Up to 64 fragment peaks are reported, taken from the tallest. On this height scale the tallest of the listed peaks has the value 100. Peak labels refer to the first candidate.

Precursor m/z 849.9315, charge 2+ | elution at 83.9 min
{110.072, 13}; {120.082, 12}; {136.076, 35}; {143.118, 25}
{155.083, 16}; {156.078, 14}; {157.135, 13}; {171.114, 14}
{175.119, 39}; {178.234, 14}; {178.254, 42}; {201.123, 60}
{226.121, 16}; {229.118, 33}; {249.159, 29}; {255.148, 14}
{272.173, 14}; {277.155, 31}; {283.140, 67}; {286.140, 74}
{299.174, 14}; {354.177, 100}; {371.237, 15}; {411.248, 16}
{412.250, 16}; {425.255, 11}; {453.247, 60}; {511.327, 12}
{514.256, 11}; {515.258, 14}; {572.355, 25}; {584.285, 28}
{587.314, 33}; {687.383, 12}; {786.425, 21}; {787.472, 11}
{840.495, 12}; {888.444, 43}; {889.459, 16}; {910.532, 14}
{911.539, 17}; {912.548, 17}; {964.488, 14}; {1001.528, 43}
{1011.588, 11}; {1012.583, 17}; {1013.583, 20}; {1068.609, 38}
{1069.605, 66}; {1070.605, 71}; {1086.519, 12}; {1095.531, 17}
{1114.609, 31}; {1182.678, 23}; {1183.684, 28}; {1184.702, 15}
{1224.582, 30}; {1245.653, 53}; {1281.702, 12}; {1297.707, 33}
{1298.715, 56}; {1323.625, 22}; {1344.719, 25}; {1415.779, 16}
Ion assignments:
136.076  imm. Y
175.119  y1
249.159  a2
277.155  b2
572.355  y5
687.383  y6
964.488  y8
1095.531  y9
1224.582  y10
1323.625  y11
Top candidate: YLVVEMNYDGQLVR
Match confidence: 90%
Alternative assignments: none close
PTMs: none | Monoisotopic mass: 1697.8447 Da | Bond coverage: 8 of 13 | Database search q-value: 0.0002 | Observed mass: 1697.848 Da | Order not shown by the fragments: Y1-L2, N7-Y8, G10-V13

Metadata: Organism: Moorella thermoacetica ATCC 39073. Conditions of this sample: strain: ATCC 39073. Proteins were proteolysed with trypsin. Measured on Orbitrap Fusion Lumos (HCD).